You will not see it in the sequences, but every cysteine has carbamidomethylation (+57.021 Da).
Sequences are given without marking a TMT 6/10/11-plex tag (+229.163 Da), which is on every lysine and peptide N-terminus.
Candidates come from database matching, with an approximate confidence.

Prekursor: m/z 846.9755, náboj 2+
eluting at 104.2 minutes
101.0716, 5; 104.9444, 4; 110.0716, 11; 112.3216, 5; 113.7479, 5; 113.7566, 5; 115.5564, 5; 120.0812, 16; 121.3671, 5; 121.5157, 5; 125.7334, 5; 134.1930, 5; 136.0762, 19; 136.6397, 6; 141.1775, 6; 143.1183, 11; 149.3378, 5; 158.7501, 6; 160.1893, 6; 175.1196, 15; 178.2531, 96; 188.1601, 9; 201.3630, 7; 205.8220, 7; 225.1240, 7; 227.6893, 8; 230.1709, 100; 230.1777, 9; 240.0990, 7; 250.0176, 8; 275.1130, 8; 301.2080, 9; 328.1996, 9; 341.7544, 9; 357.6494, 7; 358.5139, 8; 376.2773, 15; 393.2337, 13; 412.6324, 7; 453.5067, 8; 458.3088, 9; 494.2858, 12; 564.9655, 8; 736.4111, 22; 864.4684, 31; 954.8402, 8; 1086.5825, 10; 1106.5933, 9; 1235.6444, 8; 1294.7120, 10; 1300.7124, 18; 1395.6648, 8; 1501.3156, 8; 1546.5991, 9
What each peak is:
230.17  whole tag
864.47  b5
736.41  b4
136.08  immonium Y
1300.71  y11
175.12  y1
393.23  b1
494.29  b2
1086.58  y9
1106.59  b7
458.31  y4
328.20  y3-NH3
1235.64  b8
101.07  immonium Q
Assignment: YTLEQIEELGIR [99%]
Mods: only the fixed ones
Molecular formula: C73[13C]4H126N17[15N]O24
Theoretical neutral mass: 1691.9297 Da
Mass error: +4.0 ppm
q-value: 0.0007
Protein: Phosphodiester glycosidase domain-containing protein (Dhaf_4308, B8FUP3)
Location: 223-234
Neutral mass: 1691.936 Da
Order taken from the database: I6-E7, L9-I11

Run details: organism=Desulfitobacterium hafniense DCB-2. Recorded for this sample: strain: DCB-2; material: cells; extract: OFF-Gel peptide fraction; fraction: 01. Proteolysis was carried out with trypsin. The measurements used Orbitrap Fusion Lumos as the mass spectrometer and HCD for fragmentation.